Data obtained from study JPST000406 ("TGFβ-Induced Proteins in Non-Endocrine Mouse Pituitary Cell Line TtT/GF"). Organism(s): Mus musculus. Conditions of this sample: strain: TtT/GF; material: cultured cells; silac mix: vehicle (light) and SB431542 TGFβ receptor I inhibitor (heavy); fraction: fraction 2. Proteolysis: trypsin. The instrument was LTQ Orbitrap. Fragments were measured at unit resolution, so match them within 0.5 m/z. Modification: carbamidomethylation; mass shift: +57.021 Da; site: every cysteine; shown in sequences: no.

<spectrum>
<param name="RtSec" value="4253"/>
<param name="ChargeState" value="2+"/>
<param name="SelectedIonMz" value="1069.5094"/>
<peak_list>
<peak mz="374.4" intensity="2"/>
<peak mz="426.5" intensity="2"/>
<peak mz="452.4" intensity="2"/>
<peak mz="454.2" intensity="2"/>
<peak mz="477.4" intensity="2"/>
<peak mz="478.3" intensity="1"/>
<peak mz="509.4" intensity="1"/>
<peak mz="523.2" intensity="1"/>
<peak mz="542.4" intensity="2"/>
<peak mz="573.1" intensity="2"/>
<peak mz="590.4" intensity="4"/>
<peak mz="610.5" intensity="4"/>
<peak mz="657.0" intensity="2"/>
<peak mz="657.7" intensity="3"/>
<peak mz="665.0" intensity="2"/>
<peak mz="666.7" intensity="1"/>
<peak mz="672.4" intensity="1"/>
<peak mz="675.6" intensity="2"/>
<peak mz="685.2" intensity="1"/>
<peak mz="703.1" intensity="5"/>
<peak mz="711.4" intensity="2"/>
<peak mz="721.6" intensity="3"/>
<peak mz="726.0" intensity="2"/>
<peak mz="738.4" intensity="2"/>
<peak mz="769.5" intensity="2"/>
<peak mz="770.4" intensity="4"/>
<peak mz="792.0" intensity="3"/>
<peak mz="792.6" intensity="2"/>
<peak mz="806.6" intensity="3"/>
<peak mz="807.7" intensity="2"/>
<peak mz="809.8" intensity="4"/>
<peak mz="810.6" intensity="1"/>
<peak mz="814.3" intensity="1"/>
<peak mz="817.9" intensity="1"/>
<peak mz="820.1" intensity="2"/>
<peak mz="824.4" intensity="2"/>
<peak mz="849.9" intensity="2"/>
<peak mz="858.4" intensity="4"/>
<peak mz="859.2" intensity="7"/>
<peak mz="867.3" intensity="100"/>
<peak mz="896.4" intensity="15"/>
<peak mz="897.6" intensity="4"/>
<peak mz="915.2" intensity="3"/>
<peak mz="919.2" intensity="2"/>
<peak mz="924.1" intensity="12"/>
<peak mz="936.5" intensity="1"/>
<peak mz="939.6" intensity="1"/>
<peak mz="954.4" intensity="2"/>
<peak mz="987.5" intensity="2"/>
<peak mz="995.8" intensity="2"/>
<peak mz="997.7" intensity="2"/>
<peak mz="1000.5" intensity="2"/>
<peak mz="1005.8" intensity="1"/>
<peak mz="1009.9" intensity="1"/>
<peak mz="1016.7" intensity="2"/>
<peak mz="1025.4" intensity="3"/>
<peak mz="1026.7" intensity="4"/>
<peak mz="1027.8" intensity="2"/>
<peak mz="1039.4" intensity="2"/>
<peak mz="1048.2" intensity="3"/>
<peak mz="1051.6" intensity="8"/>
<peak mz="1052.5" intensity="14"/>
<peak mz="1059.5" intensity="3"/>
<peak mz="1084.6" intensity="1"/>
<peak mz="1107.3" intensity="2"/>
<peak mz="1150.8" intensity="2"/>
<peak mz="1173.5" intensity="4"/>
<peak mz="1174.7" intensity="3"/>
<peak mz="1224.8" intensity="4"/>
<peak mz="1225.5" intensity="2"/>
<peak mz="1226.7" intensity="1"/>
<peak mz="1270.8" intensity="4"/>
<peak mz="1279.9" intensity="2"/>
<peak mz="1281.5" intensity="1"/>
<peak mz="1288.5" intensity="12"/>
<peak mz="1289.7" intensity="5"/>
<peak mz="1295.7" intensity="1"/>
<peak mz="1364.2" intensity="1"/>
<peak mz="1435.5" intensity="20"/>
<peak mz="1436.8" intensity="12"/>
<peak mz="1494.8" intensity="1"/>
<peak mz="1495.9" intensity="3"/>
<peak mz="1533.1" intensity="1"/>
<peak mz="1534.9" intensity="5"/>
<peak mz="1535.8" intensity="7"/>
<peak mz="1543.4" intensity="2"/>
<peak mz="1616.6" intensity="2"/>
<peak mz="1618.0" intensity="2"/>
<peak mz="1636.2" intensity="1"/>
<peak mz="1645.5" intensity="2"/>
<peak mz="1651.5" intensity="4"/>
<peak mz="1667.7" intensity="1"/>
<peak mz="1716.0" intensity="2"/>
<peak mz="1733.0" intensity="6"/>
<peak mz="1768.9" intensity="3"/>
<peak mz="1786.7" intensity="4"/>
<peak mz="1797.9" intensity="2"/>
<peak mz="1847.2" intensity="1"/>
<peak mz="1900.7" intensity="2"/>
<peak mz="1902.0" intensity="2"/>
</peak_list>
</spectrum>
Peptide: EYIPTVFDNYSAQSAVDGR(+6) (confidence 99%)
Elemental formula: C88[13C]6H138N24O33; Error: -0.8 ppm; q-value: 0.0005; From protein: Rho-related GTP-binding protein RhoG (Rhog, P84096); Protein positions: 31-49; Species: Mus musculus; Observed mass: 2137.004 Da
Peak annotations:
610.5	y6
867.3	y16^2+
896.4	y9
897.6	y9 13C
1051.6	a9
1059.5	y10
1173.5	y11
1174.7	y11 13C
1224.8	b10-H2O
1225.5	b10-NH3
1226.7	b10-NH3 13C
1270.8	y12-H2O
1288.5	y12
1289.7	y12 13C
1435.5	y13
1534.9	y14
1733.0	y16
1768.9	b16-NH3